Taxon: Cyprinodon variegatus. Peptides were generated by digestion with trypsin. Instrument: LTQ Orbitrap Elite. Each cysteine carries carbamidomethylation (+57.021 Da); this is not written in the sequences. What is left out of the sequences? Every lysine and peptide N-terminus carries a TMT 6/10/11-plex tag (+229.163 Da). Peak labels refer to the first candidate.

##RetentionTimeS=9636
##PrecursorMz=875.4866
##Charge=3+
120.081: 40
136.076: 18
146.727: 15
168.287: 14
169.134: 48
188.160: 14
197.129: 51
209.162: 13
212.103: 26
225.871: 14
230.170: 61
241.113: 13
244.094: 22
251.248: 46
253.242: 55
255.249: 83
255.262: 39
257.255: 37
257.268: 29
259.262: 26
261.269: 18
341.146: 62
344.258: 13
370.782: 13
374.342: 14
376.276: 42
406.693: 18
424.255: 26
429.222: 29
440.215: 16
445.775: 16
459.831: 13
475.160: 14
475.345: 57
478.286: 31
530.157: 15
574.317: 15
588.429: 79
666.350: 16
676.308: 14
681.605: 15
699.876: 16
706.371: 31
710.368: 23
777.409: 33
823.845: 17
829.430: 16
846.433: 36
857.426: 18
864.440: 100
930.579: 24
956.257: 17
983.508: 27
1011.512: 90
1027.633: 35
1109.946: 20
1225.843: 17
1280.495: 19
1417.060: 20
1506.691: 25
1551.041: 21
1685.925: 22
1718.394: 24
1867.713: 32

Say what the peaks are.
376.28 = y1, 475.35 = y2, 588.43 = y3, 930.58 = y6, 1027.63 = y7, 478.29 = b2, 706.37 = b4, 777.41 = b5, 864.44 = b6, 1011.51 = b7, 574.32 = b3-H2O, 846.43 = b6-H2O, 983.51 = a7, 341.15 = PNE internal, 424.26 = PVIN internal, 440.22 = PNEV internal, 120.08 = immonium F, 136.08 = immonium Y, 230.17 = cleaved tag

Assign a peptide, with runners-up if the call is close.
1. FTNNASFPVINYPNEVIVK	0.99

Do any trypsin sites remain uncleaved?
The peptide contains none.

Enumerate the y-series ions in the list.
y1, y2, y3, y6 and y7.

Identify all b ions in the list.
b2, b4, b5, b6 and b7.